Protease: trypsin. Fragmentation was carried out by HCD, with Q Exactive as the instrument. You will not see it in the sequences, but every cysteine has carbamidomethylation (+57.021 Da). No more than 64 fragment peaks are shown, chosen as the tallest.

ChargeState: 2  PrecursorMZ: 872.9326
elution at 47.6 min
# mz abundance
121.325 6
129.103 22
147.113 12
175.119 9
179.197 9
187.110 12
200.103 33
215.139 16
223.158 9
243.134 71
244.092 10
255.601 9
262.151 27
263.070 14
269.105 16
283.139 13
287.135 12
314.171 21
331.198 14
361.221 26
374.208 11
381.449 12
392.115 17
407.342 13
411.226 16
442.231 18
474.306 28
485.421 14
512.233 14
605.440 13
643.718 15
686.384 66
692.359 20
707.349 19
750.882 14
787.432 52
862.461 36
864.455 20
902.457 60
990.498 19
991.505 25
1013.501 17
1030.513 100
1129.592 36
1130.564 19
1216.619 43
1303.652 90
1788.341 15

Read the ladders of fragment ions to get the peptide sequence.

With m/z 872.9326 and charge 2+, the precursor has a neutral mass of 1743.851 Da.

y series, reading in from the C-terminus, initial value water plus a proton (19.018):
y1 175.119: +156.101 = R
y2 262.151: +87.032 = S
y3 361.221: +99.070 = V
y4 474.306: +113.085 = L/I
y6 686.384: +212.078 = perhaps D + P (order unknown)
y7 787.432: +101.048 = T
y8 902.457: +115.025 = D
y9 1030.513: +128.056 = Q
y10 1129.592: +99.079 = V
y11 1216.619: +87.027 = S
y12 1303.652: +87.033 = S
Difference between MH+ and the last y ion: 441.21 = residues left unassigned

Take a proton (1.007) as the start and read the b series from the N-terminus:
b2 243.134: +242.127 = perhaps E + L/I, or K + N (order unknown)
b3 314.171: +71.037 = A
b4 442.231: +128.060 = Q

From these steps alone: <gap 242.127>AQSSVQDT<gap 212.078>LVSR. Mass does not tell L from I, so L stands for either.

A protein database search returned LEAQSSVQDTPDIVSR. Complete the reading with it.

LE accounts for the 242.127 gap (calc. 242.127).
PD accounts for the 212.078 gap (calc. 212.080).
Calculated mass 1743.864 Da; observed 1743.851 Da.

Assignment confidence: 90%
Identified fragments:
- 175.119: y1+
- 262.151: y2+
- 361.221: y3+
- 474.306: y4+
- 686.384: y6+
- 787.432: y7+
- 902.457: y8+
- 1030.513: y9+
- 1129.592: y10+
- 1216.619: y11+
- 1303.652: y12+
- 243.134: b2+
- 314.171: b3+
- 442.231: b4+
- 1013.501: y9-NH3+
- 707.349: y13-H2O++
- 512.233: b5-NH3+
- 215.139: a2+
- 187.110: int SV
- 200.103: int AQ
- 244.092: int QD
- 287.135: int AQS